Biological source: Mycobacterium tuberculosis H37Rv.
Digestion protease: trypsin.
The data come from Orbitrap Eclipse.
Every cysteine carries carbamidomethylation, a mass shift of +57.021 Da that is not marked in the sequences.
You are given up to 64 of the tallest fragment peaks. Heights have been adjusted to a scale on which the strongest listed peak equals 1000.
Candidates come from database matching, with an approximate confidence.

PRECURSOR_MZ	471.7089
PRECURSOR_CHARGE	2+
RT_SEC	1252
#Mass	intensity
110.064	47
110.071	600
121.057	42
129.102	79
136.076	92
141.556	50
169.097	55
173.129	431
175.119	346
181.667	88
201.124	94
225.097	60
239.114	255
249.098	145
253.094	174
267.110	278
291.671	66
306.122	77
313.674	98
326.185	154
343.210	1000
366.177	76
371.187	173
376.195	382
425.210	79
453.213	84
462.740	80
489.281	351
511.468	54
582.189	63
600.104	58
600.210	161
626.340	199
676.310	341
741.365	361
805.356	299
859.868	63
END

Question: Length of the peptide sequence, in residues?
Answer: 8 residues.

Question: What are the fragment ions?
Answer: 110.071 imm. H, 169.097 int(PA), 175.119 y1, 239.114 a2, 249.098 b2-H2O, 267.110 b2, 326.185 y3-NH3, 343.210 y3, 600.210 b5, 676.310 y6, 805.356 y7

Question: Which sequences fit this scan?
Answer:
#1 HESMDPAR: fairly high, 95%
Likely interfering peptide: TVDHISGGR/2 at m/z 471.24, with 201.124 b2, 376.195 y4, 453.213 b4, 489.281 y5, 626.340 y6, 741.365 y7